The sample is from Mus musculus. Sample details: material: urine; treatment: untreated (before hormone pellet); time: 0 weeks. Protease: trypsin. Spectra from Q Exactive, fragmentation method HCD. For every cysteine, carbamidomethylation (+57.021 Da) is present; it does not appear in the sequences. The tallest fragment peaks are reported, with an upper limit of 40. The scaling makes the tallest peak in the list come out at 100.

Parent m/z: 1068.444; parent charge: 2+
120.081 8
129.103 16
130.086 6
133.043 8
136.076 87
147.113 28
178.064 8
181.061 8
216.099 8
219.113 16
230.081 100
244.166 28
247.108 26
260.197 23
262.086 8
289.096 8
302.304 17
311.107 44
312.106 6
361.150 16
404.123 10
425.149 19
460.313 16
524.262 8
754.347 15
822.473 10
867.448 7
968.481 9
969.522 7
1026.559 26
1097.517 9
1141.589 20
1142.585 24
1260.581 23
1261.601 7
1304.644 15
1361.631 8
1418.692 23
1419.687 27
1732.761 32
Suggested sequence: CQDPCNTYETLTEYWR [almost certain]
PTMs: only the fixed ones
Calculated mass: 2134.8724 Da
Intensity explained: 29%
Cleavage: one end was not made by the enzyme
Residues whose order the peaks leave open: C1-Q2, P4-N6, T12-E13, Y14-R16
Annotation:
120.081 8 ?
129.103 16 ?
130.086 6 ?
133.043 8 a1
136.076 87 imm(Y)
147.113 28 ?
178.064 8 ?
181.061 8 ?
216.099 8 ?
219.113 16 ?
230.081 100 ?
244.166 28 ?
247.108 26 ?
260.197 23 ?
262.086 8 ?
289.096 8 b2
302.304 17 ?
311.107 44 ?
312.106 6 ?
361.150 16 ?
404.123 10 b3
425.149 19 ?
460.313 16 ?
524.262 8 y3
754.347 15 y5
822.473 10 ?
867.448 7 y6
968.481 9 y7
969.522 7 ?
1026.559 26 ?
1097.517 9 y8
1141.589 20 ?
1142.585 24 ?
1260.581 23 y9
1261.601 7 ?
1304.644 15 ?
1361.631 8 y10
1418.692 23 ?
1419.687 27 ?
1732.761 32 y13